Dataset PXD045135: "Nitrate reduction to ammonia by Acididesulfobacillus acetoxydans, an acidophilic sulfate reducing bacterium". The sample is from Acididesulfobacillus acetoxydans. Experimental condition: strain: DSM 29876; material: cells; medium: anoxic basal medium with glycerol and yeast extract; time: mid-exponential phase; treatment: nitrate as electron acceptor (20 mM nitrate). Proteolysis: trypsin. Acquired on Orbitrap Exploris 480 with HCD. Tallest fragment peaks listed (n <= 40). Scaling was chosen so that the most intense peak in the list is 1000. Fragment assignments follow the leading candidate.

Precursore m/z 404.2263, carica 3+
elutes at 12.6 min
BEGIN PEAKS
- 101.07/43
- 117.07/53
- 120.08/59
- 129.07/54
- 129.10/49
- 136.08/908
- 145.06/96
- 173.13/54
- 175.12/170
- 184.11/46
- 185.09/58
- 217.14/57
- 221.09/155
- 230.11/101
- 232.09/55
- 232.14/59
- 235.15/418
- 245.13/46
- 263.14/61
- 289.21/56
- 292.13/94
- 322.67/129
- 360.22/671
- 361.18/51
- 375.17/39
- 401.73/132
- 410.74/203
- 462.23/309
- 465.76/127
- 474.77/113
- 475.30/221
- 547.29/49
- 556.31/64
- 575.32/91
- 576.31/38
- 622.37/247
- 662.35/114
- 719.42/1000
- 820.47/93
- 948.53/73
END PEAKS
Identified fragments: 175.12 y1 +R; 475.30 y4 +ATK; 622.37 y5 +F; 719.42 y6 +P; 360.22 y6^2+; 820.47 y7 +T; 410.74 y7^2+; 948.53 y9 +GA; 474.77 y9^2+; 556.31 y10^2+ +Y; 263.14 b2 +VY; 401.73 y7-H2O^2+; 465.76 y9-H2O^2+; 245.13 b2-H2O; 235.15 a2; 101.07 int GA-CO; 129.07 int GA; 221.09 int YG; 230.11 int GAT; 292.13 int YGA; 120.08 imm(F); 136.08 imm(Y)
Rank 1: VYGATPFATKR
Confidence in the match: very high
Monoisotopic mass: 1209.6506 Da | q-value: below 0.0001 | Observed mass: 1209.657 Da